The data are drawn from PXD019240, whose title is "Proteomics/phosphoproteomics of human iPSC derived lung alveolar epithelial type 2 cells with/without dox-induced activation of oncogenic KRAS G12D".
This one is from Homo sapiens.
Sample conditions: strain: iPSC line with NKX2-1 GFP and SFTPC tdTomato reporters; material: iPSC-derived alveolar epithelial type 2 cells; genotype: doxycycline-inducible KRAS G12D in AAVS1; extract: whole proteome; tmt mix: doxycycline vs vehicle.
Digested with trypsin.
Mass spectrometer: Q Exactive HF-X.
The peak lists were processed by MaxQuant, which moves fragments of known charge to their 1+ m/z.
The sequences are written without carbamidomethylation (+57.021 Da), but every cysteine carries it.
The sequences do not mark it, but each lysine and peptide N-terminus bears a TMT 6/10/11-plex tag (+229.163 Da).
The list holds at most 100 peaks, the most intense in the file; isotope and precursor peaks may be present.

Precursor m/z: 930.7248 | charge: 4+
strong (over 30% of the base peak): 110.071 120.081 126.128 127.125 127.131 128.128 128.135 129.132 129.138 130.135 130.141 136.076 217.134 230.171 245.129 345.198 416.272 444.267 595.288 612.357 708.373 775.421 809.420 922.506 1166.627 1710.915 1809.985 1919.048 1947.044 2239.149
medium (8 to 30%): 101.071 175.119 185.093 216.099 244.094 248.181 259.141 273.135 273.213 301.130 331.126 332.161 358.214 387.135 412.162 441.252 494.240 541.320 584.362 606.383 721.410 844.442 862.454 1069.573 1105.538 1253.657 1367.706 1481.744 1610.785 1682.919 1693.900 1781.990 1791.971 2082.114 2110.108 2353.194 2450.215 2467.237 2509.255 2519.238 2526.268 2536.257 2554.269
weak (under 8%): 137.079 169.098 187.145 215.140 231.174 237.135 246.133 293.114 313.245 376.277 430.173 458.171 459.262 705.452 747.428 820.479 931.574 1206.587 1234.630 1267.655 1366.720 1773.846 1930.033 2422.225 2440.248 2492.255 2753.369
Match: DVPAYSQDTFKVHYENNSPFLTITSMTR 0.99
Modified residues: only the fixed ones
Elemental formula: C161[13C]8H257N39[15N]2O51S
Theoretical neutral mass: 3718.8707 Da
Error: -0.2 ppm
Matched intensity: 94%
Bond coverage: 23 of 27
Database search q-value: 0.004
From protein: Dolichyl-diphosphooligosaccharide--protein glycosyltransferase subunit 1 (RPN1, P04843)
Protein positions: 205-232
Taxon: Homo sapiens
Observed mass: 3718.870 Da
Order not fixed by the main ion series: Q7-D8, F10-K11, S25-T27
Annotated peaks:
101.071 imm Q
110.071 imm H
120.081 imm F
126.128 reporter
127.125 reporter
127.131 reporter
128.128 reporter
128.135 reporter
129.132 reporter
129.138 reporter
130.135 reporter
130.141 reporter
136.076 imm Y
137.079 imm Y isotope
169.098 int(PA)
175.119 y1
185.093 int(SP)
187.145 int(LT-CO)
215.140 int(LT)
216.099 int(SQ)
217.134 int(PF-CO)
230.171 cleaved tag
231.174 cleaved tag isotope
237.135 int(VH)
244.094 int(QD)
245.129 int(PF)
246.133 int(PF) isotope
259.141 y2-NH3
273.135 int(HY-CO)
293.114 int(YE)
301.130 int(HY)
331.126 int(SQD)
332.161 int(PAY)
345.198 b1
358.214 int(PFL)
412.162 int(HYE-H2O)
416.272 a2
430.173 int(HYE)
444.267 b2
459.262 int(PFLT)
494.240 y4
541.320 b3
584.362 a4
595.288 y5
606.383 int(TFK)
612.357 b4
705.452 int(TFKV)
708.373 y6
721.410 int(DTFK)
747.428 a5
775.421 b5
809.420 y7
844.442 b6-H2O
862.454 b6
922.506 y8
1069.573 y9
1105.538 b8
1166.627 y10
1206.587 b9
1253.657 y11
1367.706 y12
1481.744 y13
1610.785 y14
1682.919 a11
1693.900 b11-NH3
1710.915 b11
1773.846 y15
1781.990 a12
1791.971 b12-H2O
1809.985 b12
1919.048 a13
1947.044 b13
2082.114 a14
2110.108 b14
2239.149 b15
2353.194 b16
2450.215 b17-NH3
2467.237 b17
2526.268 a18
2536.257 b18-H2O
2554.269 b18